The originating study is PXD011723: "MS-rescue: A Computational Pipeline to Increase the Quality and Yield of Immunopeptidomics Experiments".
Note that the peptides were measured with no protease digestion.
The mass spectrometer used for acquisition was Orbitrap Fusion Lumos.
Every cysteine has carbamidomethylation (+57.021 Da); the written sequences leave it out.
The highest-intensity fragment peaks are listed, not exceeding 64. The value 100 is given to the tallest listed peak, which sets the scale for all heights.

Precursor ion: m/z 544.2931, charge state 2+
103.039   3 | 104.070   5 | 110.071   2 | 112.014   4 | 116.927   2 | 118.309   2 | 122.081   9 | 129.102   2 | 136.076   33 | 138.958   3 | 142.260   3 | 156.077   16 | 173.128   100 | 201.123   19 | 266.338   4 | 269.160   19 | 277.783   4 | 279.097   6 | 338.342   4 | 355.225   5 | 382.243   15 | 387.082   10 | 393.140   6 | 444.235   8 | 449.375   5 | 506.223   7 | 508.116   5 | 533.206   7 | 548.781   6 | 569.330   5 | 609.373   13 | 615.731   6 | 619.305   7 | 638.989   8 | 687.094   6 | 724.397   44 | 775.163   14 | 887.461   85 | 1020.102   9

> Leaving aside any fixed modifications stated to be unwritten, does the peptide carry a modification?
Modifications to report: none.

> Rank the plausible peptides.
SLYDNILLH
Certainty: 99%

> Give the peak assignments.
110.07 = immonium H | 136.08 = immonium Y | 156.08 = y1 | 173.13 = a2 | 201.12 = b2 | 269.16 = y2 | 279.10 = int(YD) | 382.24 = y3 | 393.14 = int(YDN) | 444.24 = y7++ | 506.22 = int(LYDN) | 609.37 = y5 | 724.40 = y6 | 887.46 = y7

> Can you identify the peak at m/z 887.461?
m/z: 887.461 | Ion: y7 | Description: the last 7 residues (YDNILLH), charge 1+